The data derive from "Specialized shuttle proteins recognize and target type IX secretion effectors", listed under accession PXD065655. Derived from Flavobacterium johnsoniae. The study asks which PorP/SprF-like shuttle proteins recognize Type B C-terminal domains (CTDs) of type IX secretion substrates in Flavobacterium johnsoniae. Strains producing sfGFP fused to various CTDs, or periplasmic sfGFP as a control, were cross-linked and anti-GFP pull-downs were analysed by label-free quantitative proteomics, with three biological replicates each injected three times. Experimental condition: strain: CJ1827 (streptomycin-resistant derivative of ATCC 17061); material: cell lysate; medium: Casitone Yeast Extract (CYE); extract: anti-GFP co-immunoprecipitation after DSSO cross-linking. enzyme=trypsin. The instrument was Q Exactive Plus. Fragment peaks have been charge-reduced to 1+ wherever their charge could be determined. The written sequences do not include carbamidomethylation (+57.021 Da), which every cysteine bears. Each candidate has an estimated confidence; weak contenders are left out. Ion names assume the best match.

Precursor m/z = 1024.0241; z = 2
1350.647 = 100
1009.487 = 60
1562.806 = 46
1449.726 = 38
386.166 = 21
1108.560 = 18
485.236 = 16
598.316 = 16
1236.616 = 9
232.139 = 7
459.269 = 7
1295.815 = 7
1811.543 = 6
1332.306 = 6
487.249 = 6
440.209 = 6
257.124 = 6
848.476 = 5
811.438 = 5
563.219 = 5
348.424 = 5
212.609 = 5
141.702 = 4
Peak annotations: 232.139 [y2 +GR], 459.269 [y4 +NL], 1009.487 [y9], 1108.560 [y10 +V], 1236.616 [y11 +Q], 1350.647 [y12 +N], 1449.726 [y13 +V], 1562.806 [y14 +L], 257.124 [b3 +AGQ], 386.166 [b4 +E], 485.236 [b5 +V], 598.316 [b6 +L], 811.438 [b8 +VN]
Peptide call: AGQEVLVNQVGCYGINLGR, 99%
Mods: only the fixed ones | Chemical formula: C87H143N27O28S | Cleavages seen: 10 of 18 | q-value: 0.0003 | Neutral mass: 2046.034 Da | Order not fixed by the main ion series: A1-Q3, G11-I15, N16-L17, G18-R19